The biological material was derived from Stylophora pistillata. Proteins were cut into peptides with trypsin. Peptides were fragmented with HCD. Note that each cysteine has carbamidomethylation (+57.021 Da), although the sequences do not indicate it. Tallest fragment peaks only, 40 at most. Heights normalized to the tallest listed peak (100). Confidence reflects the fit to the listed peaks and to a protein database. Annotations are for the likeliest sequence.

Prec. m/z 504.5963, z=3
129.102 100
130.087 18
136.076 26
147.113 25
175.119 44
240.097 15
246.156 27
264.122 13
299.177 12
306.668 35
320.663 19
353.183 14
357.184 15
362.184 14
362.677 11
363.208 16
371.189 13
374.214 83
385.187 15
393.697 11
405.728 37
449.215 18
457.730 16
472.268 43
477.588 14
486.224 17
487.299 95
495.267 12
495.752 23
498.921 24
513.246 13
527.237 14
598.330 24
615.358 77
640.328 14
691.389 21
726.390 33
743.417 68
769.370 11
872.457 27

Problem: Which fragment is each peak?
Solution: {"487.30": "y4", "374.21": "y3", "615.36": "y5", "743.42": "y6", "175.12": "y1", "726.39": "y6-NH3", "246.16": "y2", "872.46": "y7", "498.92": "parent-NH3³⁺", "598.33": "y5-NH3", "320.66": "b5²⁺", "449.22": "b7²⁺", "357.18": "y3-NH3", "385.19": "b6²⁺", "640.33": "b5", "527.24": "b4", "513.25": "b8²⁺", "264.12": "b4²⁺", "769.37": "b6"}

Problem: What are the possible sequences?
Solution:
#1 M[+15.9949]KHNLEQQIQAR 0.98

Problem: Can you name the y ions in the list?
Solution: y1, y2, y3, y4, y5, y6 and y7.